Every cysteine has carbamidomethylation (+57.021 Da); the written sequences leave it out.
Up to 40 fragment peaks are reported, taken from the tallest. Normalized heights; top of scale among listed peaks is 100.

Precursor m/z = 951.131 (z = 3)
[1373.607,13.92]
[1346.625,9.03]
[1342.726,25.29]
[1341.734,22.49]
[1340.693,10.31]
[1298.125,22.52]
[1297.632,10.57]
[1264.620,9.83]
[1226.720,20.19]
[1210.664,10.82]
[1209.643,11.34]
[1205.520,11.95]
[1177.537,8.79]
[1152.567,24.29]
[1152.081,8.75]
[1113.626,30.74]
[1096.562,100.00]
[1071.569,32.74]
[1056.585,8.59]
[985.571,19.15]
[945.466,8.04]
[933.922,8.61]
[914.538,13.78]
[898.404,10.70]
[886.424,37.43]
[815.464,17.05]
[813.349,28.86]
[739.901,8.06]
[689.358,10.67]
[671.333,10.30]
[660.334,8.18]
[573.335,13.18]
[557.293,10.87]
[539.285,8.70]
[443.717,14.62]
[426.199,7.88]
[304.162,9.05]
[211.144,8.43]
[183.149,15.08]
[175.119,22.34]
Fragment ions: none made
Possible identities: unassigned
Measured neutral mass: 2850.371 Da

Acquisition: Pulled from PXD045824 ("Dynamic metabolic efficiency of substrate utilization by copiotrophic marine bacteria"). The study covers Alteromonas macleodii and Ruegeria pomeroyi DSS-3. Sample conditions: strain: DSS-3; material: cells; medium: acetate. For digestion, trypsin was used. The instrument in this experiment was Orbitrap Fusion.